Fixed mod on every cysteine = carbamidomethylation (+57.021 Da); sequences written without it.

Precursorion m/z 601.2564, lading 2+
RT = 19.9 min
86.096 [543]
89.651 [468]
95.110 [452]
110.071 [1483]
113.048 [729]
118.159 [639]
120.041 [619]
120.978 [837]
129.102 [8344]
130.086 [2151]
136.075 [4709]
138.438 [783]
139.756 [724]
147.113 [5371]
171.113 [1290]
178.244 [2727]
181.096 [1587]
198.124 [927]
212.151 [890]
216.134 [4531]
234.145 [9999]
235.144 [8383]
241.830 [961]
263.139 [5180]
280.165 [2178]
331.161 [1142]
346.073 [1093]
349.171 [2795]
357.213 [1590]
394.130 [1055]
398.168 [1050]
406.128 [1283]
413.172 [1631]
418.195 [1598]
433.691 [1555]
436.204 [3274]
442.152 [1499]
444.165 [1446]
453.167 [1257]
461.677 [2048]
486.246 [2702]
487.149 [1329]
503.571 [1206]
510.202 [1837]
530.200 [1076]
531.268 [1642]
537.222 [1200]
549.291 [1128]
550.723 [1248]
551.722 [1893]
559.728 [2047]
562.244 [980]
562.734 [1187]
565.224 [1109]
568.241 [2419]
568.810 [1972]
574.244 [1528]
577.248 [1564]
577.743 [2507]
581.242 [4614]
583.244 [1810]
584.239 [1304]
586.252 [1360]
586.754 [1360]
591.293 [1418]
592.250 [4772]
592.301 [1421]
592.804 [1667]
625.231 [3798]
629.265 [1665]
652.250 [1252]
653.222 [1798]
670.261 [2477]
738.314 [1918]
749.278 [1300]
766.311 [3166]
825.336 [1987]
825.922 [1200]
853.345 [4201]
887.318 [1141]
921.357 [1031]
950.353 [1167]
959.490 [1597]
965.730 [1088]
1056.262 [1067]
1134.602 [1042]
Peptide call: VYNHDLSDSK and an aluminium ion in place of three protons (+23.958 Da), position not fixed by the fragments
Est. probability: 90%
Precursor neutral mass: 1200.498 Da
Explained peaks: y1 147.113, y2 234.145, y3 349.171, y4 436.204, y5 549.291, y7 825.336, y7 2+ 413.172, y9 2+ 551.722, b2 263.139, b5 653.222, b6 766.311, b7 853.345, y1-H2O 129.102, y1-NH3 130.086, y2-H2O 216.134, y3-H2O 331.161, y4-H2O 418.195, y6-H2O 670.261, y8-H2O 921.357, y8-NH3 2+ 461.677, b6-NH3 749.278, b8-H2O 950.353, a2 235.144, a5 625.231, a6 738.314, p-H2O 2+ 592.250, imm L/I 86.096, imm H 110.071, imm Y 136.075

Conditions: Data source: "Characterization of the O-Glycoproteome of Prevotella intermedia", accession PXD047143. The sample was taken from Prevotella intermedia ATCC 25611 = DSM 20706. Sample conditions: strain: ATCC 25611. Proteins were digested with trypsin. Measured on Orbitrap Fusion Lumos.